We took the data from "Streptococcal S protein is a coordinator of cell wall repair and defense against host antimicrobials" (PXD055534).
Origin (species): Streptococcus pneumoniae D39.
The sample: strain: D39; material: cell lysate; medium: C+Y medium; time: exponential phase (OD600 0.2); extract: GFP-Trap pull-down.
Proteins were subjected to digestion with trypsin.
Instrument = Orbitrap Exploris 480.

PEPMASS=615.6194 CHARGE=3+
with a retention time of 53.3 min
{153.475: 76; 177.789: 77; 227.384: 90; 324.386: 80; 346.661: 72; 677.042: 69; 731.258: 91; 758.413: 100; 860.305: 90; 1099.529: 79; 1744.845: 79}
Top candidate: STEHM(ox)EELNDQQIVR
Conf.: 60%
Observed mass: 1843.836 Da
Fragment assignments:
* 758.41 = y6
* 731.26 = b6
* 860.31 = b7 +E